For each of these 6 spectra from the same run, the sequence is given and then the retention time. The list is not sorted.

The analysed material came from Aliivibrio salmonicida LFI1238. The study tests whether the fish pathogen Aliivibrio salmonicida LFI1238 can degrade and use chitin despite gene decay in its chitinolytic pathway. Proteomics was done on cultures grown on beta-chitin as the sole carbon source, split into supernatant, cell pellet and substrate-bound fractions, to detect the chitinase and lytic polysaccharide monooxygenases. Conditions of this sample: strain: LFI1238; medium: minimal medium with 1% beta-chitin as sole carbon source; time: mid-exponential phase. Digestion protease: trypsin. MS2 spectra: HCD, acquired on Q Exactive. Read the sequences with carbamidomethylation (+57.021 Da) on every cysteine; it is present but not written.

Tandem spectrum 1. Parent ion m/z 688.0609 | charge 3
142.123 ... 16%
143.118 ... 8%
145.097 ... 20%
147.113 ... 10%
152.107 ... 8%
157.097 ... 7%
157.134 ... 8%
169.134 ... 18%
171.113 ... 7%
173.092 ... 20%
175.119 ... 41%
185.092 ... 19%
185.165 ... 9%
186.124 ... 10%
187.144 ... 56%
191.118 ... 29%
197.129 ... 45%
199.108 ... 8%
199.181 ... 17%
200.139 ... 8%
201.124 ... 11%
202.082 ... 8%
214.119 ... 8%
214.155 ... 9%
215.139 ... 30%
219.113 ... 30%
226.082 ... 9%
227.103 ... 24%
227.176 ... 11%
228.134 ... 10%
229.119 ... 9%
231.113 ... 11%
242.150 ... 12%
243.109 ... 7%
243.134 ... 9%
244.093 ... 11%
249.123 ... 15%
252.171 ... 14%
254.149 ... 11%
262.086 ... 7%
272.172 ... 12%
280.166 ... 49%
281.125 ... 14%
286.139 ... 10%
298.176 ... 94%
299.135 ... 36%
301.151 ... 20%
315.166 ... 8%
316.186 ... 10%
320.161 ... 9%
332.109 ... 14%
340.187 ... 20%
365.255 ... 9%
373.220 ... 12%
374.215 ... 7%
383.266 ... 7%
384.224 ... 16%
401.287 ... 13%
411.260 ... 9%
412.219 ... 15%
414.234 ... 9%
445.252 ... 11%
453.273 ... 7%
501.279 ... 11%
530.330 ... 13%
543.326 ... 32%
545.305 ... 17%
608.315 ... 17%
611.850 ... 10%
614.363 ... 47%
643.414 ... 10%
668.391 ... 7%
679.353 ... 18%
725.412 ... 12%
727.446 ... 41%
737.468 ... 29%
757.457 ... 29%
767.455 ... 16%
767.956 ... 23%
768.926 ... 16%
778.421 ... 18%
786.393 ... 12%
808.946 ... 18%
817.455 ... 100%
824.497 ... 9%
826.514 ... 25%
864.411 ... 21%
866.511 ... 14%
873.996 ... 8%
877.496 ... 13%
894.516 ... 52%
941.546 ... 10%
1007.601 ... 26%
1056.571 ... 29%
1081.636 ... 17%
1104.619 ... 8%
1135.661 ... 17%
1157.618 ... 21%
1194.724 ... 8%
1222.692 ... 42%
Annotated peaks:
175.119  y1
401.287  y3
530.330  y4
643.414  y5
757.457  y6
894.516  y7
1007.601  y8
1135.661  y9
1222.692  y10
611.850  y10++
668.391  y11++
725.412  y12++
768.926  y13++
817.455  y14++
873.996  y15++
215.139  b2
316.186  b3
877.496  y7-NH3
808.946  y14-NH3++
197.129  b2-H2O
298.176  b3-H2O
411.260  b4-H2O
187.144  a2
281.125  int. PSN-H2O
299.135  int. PSN
315.166  int. SNL
412.219  int. LPSN
Best hit: LTTLPSNLSQLHNLELLR (confidence 99%)
Likely co-fragmented peptide: TAQILPEIISKEPLGPVVR [z=3] - b2 173.092, b3 301.151, b4 414.234, y7 737.468, y8 866.511, y10 1081.636, y11 1194.724
RT (min): 44.1

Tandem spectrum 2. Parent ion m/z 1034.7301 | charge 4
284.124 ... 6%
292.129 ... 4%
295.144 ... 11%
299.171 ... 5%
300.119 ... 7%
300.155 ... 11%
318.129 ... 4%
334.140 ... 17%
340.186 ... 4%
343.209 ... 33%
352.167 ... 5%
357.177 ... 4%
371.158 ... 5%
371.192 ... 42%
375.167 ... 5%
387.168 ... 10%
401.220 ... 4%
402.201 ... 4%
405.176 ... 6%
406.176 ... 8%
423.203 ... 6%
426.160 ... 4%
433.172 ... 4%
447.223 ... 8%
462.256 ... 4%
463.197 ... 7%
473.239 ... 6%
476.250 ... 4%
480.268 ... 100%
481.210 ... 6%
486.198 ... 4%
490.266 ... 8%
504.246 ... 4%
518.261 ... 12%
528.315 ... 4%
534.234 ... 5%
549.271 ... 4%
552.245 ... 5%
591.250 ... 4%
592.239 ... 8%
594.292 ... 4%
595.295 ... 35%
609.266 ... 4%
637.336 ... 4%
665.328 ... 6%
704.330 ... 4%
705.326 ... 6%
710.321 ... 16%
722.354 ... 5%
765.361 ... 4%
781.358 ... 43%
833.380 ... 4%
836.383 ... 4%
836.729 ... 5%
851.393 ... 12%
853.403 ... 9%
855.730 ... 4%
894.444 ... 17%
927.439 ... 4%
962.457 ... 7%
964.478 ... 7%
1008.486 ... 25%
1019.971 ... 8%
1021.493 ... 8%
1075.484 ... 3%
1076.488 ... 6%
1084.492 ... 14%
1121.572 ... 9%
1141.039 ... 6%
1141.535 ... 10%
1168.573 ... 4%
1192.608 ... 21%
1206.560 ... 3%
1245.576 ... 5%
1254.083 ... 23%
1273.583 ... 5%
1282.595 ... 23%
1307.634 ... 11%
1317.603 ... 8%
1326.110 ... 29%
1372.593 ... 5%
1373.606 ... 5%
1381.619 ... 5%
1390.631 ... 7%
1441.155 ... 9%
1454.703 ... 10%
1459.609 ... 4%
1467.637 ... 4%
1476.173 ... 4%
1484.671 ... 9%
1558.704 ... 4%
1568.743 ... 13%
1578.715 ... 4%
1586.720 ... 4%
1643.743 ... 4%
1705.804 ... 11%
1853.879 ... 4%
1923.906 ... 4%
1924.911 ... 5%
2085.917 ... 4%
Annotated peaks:
343.209  y3
480.268  y4
595.295  y5
710.321  y6
781.358  y7
894.444  y8
1008.486  y9
1121.572  y10
1192.608  y11
1307.634  y12
1454.703  y13
1568.743  y14
1705.804  y15
853.403  y15++
1923.906  y17
962.457  y17++
1019.971  y18++
1084.492  y19++
1141.039  y20++
1254.083  y22++
1282.595  y23++
1326.110  y24++
1390.631  y25++
1441.155  y26++
1484.671  y27++
1586.720  y29++
371.192  b3
518.261  b4
665.328  b5
722.354  b6
851.393  b7
964.478  b8
1021.493  b9
1168.573  b10
462.256  y4-H2O
1075.484  y19-H2O++
1245.576  y22-NH3++
1273.583  y23-H2O++
1317.603  y24-NH3++
1381.619  y25-H2O++
705.326  b6-NH3
833.380  b7-H2O
490.266  a4
637.336  a5
284.124  int. GPE
292.129  int. GFS
295.144  int. FF
299.171  int. ALN
300.119  int. STE-H2O
300.155  int. GEL
318.129  int. STE
334.140  int. FGE
340.186  int. PEI
352.167  int. FFG
357.177  int. GELG
371.158  int. ESGP
387.168  int. EQF-H2O
405.176  int. EQF
423.203  int. QFF
447.223  int. FGEL
481.210  int. FFGE
552.245  int. EQFF
1141.535  y20++ isotope
1924.911  y17 isotope
Best hit: IEQFFGELGFSTESGPEIEDAFHNFDALNIADDHPAR (confidence 99%)
RT (min): 61.1

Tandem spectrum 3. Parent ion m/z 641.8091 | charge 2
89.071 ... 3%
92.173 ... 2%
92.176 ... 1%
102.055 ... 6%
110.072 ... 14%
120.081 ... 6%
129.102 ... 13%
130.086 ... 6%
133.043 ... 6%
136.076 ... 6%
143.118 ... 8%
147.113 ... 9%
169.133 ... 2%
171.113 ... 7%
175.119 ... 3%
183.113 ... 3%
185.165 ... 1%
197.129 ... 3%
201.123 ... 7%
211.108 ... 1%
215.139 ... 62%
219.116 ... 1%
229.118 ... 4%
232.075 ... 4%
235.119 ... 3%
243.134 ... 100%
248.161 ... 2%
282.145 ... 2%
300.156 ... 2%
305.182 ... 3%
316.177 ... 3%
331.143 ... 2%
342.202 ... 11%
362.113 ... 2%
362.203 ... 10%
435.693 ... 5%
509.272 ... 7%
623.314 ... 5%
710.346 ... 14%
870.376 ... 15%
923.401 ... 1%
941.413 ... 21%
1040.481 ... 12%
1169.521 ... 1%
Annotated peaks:
147.113  y1
248.161  y2
305.182  y3
362.203  y4
509.272  y5
623.314  y6
710.346  y7
870.376  y8
435.693  y8++
941.413  y9
1040.481  y10
1169.521  y11
243.134  b2
342.202  b3
129.102  y1-H2O
130.086  y1-NH3
923.401  y9-H2O
215.139  a2
143.118  int. VA-CO
171.113  int. VA
201.123  int. EV-CO
211.108  int. EV-H2O
229.118  int. EV
232.075  int. AC
282.145  int. EVA-H2O
300.156  int. EVA
331.143  int. VAC
362.113  int. CSN
102.055  E immonium
120.081  F immonium
133.043  C(cam) immonium
Best hit: IEVACSNFGGTK (confidence 99%)
RT (min): 20.2

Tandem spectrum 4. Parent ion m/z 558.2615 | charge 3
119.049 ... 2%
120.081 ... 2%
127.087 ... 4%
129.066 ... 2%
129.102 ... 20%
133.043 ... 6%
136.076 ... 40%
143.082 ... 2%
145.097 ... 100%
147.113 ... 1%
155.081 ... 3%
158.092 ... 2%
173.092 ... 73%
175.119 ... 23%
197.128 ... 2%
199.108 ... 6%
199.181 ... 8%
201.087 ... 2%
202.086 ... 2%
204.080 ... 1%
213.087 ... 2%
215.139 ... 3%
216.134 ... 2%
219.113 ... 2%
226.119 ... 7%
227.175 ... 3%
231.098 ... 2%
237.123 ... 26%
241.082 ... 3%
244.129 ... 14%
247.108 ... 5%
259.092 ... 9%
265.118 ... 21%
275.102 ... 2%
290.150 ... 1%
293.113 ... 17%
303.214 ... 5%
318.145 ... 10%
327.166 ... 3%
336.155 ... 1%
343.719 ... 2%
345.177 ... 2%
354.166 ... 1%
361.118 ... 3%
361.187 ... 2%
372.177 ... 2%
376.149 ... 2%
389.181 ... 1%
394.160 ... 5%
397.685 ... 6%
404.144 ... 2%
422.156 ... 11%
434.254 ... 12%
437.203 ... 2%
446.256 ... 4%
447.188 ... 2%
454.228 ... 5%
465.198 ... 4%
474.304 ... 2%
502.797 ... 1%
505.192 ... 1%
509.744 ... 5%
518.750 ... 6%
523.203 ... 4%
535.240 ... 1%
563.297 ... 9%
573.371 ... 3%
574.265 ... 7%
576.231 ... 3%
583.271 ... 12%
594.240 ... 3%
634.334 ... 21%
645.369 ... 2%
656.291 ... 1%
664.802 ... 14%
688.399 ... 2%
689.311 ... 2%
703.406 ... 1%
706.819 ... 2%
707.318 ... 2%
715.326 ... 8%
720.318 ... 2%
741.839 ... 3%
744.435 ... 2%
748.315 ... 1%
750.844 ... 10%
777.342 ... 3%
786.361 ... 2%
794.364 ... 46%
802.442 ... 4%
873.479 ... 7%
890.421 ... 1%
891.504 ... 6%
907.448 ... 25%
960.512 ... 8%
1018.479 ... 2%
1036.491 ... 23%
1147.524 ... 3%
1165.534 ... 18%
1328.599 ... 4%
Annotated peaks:
175.119  y1
303.214  y2
434.254  y3
563.297  y4
634.334  y5
794.364  y6
397.685  y6++
907.448  y7
454.228  y7++
1036.491  y8
518.750  y8++
1165.534  y9
583.271  y9++
1328.599  y10
664.802  y10++
715.326  y11++
750.844  y12++
786.361  y13++
173.092  b2
244.129  b3
345.177  b4
158.092  y1-NH3
777.342  y6-NH3
890.421  y7-NH3
1018.479  y8-H2O
509.744  y8-H2O++
1147.524  y9-H2O
574.265  y9-H2O++
656.291  y10-NH3++
706.819  y11-NH3++
741.839  y12-H2O++
155.081  b2-H2O
226.119  b3-H2O
327.166  b4-H2O
748.315  b7-H2O
145.097  a2
216.134  a3
143.082  int. AA
201.087  int. AE
231.098  int. EE-CO
237.123  int. TY-CO
241.082  int. EE-H2O
247.108  int. TY-H2O
259.092  int. EE
265.118  int. TY
275.102  int. YE-H2O
293.113  int. YE
318.145  int. ATY-H2O
336.155  int. ATY
354.166  int. EEI-H2O
361.118  int. CAE
372.177  int. EEI
376.149  int. TYE-H2O
394.160  int. TYE
404.144  int. YEE-H2O
422.156  int. YEE
465.198  int. ATYE
523.203  int. TYEE
535.240  int. YEEI
133.043  C(cam) immonium
136.076  Y immonium
707.318  y11-NH3++ isotope
Best hit: TAATYEEICAEMKR (confidence 99%)
RT (min): 23.2

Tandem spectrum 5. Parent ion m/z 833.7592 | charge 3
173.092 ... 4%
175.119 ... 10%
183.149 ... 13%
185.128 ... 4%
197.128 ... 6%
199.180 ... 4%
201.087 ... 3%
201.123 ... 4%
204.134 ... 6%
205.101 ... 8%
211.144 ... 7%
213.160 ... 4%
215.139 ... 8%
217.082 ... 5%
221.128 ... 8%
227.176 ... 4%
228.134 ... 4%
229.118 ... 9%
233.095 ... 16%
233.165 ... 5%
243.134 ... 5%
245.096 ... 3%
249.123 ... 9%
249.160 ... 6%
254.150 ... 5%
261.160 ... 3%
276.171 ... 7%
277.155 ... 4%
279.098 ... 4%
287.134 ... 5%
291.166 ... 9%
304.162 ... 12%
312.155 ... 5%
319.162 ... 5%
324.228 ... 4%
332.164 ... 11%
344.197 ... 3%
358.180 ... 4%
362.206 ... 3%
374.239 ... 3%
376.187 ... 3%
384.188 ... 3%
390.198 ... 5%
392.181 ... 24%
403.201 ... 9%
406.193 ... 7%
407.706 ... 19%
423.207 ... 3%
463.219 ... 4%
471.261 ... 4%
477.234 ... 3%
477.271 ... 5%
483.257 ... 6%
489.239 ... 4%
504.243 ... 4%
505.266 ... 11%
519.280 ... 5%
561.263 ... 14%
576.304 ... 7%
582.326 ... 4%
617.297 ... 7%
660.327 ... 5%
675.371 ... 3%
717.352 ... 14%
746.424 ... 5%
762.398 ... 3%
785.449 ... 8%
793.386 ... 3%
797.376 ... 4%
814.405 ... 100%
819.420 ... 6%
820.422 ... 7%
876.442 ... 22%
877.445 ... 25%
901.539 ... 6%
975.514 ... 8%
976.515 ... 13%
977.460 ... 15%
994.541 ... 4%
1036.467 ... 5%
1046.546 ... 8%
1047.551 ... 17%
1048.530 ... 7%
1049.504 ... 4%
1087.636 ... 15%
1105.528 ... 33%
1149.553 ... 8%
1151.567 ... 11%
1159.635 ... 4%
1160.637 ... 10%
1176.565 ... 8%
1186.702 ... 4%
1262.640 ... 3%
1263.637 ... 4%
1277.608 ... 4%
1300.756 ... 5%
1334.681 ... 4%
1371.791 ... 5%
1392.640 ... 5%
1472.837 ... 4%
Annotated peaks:
175.119  y1
304.162  y2
504.243  y4
561.263  y5
660.327  y6
717.352  y7
814.405  y8
407.706  y8++
977.460  y9
489.239  y9++
1105.528  y11
1176.565  y12
1277.608  y13
1392.640  y14
276.171  b2
423.207  b3
746.424  b6
994.541  b8
287.134  y2-NH3
797.376  y8-NH3
228.134  int. VGA
254.150  int. PGV
324.228  int. PII
344.197  int. ITF-H2O
358.180  int. M(ox)PI
362.206  int. ITF
376.187  int. FID
471.261  int. M(ox)PII
477.234  int. TFID
Best hit: FKM(ox)PIITFIDTAGAYPGVGAEER (confidence 99%)
RT (min): 45.5

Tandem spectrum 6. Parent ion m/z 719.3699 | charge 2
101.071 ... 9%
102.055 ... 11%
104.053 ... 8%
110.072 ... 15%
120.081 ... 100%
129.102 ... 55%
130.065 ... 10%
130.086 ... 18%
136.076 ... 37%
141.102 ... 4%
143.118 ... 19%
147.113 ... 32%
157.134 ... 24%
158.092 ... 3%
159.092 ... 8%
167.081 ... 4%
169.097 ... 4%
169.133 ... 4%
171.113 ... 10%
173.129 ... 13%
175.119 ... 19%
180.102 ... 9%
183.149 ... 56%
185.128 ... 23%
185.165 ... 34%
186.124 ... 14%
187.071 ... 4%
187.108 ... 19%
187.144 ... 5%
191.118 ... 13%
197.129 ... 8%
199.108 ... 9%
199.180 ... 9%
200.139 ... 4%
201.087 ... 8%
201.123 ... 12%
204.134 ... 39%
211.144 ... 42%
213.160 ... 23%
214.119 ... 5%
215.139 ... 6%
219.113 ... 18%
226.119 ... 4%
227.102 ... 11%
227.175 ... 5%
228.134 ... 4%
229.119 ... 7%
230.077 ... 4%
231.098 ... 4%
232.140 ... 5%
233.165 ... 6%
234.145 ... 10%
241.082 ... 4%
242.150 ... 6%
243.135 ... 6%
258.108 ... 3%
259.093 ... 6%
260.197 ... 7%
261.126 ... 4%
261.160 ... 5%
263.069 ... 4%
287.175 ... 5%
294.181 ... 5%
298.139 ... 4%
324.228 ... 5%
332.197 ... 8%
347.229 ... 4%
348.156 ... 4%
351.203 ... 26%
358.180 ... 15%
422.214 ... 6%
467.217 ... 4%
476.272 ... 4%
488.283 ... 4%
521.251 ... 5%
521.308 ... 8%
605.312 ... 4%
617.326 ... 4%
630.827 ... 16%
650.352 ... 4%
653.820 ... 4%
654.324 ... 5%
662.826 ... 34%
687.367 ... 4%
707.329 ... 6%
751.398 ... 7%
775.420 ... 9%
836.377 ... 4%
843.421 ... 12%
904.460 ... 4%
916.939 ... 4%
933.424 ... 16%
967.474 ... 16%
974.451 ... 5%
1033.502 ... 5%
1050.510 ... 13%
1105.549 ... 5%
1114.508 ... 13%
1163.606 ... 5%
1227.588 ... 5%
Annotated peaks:
147.113  y1
204.134  y2
351.203  y3
521.308  y5
650.352  y6
751.398  y7
967.474  y9
1114.508  y10
1227.588  y11
662.826  y12++
211.144  b2
324.228  b3
974.451  b9
129.102  y1-H2O
130.086  y1-NH3
186.124  y2-H2O
187.108  y2-NH3
1050.510  y10-CH4SO
630.827  y12-CH4SO++
653.820  y12-H2O++
183.149  a2
687.367  precursor-CH4SO++
348.156  int. LM(ox)S
358.180  int. PLM(ox)
102.055  E immonium
104.053  M immonium
120.081  F immonium
654.324  y12-H2O++ isotope
Best hit: IPLM(ox)SETEGLFGK (confidence 99%)
RT (min): 39.2